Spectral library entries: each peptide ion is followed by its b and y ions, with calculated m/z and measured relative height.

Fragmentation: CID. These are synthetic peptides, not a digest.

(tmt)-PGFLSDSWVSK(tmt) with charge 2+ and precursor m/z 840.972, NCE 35
1. 376.276   89 y1
2. 384.244   25 b2
3. 418.247   1 y5 2+
4. 463.308   100 y2
5. 519.277   10 y7 2+
6. 531.313   67 b3
7. 562.376   67 y3
8. 575.819   7 y8 2+
9. 644.397   62 b4
10. 649.353   5 y9 2+
11. 677.864   11 y10 2+
12. 731.429   47 b5
13. 748.456   40 y4
14. 835.488   23 y5
15. 846.456   89 b6
16. 933.488   33 b7
17. 950.514   33 y6
18. 1037.547   75 y7
19. 1119.567   38 b8
20. 1150.631   60 y8
21. 1218.636   55 b9
22. 1297.699   12 y9
23. 1305.668   32 b10
24. 1354.720   11 y10

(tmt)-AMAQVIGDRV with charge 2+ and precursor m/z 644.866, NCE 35
1. 274.187   53 y2
2. 301.207   24 b1
3. 329.698   1 y6 2+
4. 389.214   2 y3
5. 429.246   6 y8 2+
6. 432.248   22 b2
7. 446.236   11 y4
8. 503.285   20 b3
9. 559.320   15 y5
10. 586.326   36 b9 2+
11. 631.344   38 b4
12. 658.388   10 y6
13. 730.412   72 b5
14. 786.447   13 y7
15. 843.496   56 b6
16. 857.484   27 y8
17. 900.517   11 b7
18. 988.524   34 y9
19. 1015.544   100 b8

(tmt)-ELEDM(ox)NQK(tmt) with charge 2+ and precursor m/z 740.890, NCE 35
1. 359.213   19 b1
2. 376.276   15 y1
3. 383.210   8 y4 2+
4. 472.297   27 b2
5. 504.334   8 y2
6. 601.339   31 b3
7. 618.377   12 y3
8. 716.366   100 b4
9. 765.413   46 y4
10. 880.440   15 y5
11. 1009.482   12 y6
12. 1105.503   12 b7
13. 1122.566   15 y7

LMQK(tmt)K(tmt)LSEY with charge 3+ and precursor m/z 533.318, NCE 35
1. 182.081   7 y1
2. 245.132   2 b2
3. 311.124   6 y2
4. 365.728   9 b4 2+
5. 373.190   1 b3
6. 398.156   14 y3
7. 511.240   11 y4
8. 544.357   44 b5 2+
9. 600.899   100 b6 2+
10. 613.381   8 y6 2+
11. 644.415   82 b7 2+
12. 677.411   34 y7 2+
13. 708.936   31 b8 2+
14. 742.931   2 y8 2+
15. 868.498   5 y5

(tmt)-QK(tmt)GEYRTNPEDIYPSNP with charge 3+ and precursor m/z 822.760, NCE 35
1. 414.198   7 y4
2. 451.279   1 b4 2+
3. 577.262   3 y5
4. 718.407   3 b8 2+
5. 772.508   2 b3
6. 783.365   2 y13 2+
7. 805.373   3 y7
8. 831.454   2 b10 2+
9. 888.968   28 b11 2+
10. 945.510   27 b12 2+
11. 1027.041   100 b13 2+
12. 1119.084   11 b15 2+
13. 1176.105   29 b16 2+